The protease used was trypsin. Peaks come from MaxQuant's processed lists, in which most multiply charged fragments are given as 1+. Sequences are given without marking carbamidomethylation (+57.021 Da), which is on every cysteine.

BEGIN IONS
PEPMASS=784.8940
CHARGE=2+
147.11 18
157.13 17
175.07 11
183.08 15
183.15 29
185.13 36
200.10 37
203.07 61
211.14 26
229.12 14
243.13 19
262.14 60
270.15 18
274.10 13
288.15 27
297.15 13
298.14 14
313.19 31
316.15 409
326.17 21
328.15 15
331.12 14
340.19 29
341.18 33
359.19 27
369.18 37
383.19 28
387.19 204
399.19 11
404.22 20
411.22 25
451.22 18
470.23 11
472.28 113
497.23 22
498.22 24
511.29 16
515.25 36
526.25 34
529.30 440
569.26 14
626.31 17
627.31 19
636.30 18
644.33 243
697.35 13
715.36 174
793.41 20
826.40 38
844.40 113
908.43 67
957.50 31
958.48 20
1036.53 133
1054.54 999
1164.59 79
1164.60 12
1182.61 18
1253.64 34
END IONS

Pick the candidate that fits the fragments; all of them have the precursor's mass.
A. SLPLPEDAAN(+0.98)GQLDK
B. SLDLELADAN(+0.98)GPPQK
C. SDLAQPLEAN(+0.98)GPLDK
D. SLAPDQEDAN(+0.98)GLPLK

Option C.

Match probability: 99%
Labelled peaks:
* 147.11 = y1
* 157.13 = int(LA-CO)
* 175.07 = a2
* 183.15 = int(PL-CO)
* 185.13 = int(LA)
* 200.10 = int(AQ)
* 203.07 = b2
* 211.14 = int(PL)
* 229.12 = int(DL)
* 243.13 = int(LE)
* 262.14 = y2
* 288.15 = a3
* 297.15 = int(AQP)
* 298.14 = b3-H2O
* 313.19 = int(LAQ)
* 316.15 = b3
* 326.17 = int(PLD)
* 340.19 = int(PLE)
* 359.19 = a4
* 369.18 = b4-H2O
* 383.19 = int(N(+0.98)GPL)
* 387.19 = b4
* 411.22 = int(PLEA)
* 472.28 = y4
* 497.23 = b5-H2O
* 498.22 = b5-NH3
* 511.29 = y5-H2O
* 515.25 = b5
* 526.25 = int(PLEAN(+0.98))
* 529.30 = y5
* 626.31 = y6-H2O
* 644.33 = y6
* 697.35 = y7-H2O
* 715.36 = y7
* 826.40 = y8-H2O
* 844.40 = y8
* 908.43 = b9-NH3
* 957.50 = y9
* 1036.53 = y10-H2O
* 1054.54 = y10
* 1164.59 = y11-H2O
* 1182.61 = y11
* 1253.64 = y12